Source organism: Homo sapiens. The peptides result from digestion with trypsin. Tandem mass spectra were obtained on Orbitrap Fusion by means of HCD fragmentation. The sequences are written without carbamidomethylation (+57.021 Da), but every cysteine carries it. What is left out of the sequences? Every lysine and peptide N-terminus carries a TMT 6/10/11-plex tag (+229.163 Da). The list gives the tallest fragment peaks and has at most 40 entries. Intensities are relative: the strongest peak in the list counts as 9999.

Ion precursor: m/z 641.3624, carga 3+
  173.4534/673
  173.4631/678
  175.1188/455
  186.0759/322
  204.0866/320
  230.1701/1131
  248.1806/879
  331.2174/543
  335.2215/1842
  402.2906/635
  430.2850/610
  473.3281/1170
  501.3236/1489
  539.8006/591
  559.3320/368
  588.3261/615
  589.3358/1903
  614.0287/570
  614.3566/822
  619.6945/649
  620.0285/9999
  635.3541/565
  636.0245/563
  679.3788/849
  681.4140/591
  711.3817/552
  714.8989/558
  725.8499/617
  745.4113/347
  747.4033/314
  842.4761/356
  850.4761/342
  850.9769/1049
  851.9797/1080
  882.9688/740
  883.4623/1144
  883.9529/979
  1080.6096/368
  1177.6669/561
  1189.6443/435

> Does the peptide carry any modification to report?
Yes. To be listed: oxidation on M5.

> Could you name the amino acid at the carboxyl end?
R, that is, arginine.

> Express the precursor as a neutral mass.
1921.065 Da, i.e. (m/z − 1.00728) × 3.

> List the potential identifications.
TVAPM[Oxidation]PPAQDHKR 99%

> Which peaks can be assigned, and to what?
175.1188 y1 | 230.1701 intact tag | 331.2174 b1 | 335.2215 y3^2 | 402.2906 a2 | 430.2850 b2 | 473.3281 a3 | 501.3236 b3 | 589.3358 y8^2 | 620.0285 parent-CH4SO^3 | 635.3541 parent-H2O^3 | 679.3788 y10-CH4SO^2 | 681.4140 b5-CH4SO | 711.3817 y10^2 | 745.4113 b5 | 1080.6096 y7 | 1177.6669 y8 | 1189.6443 b10-CH4SO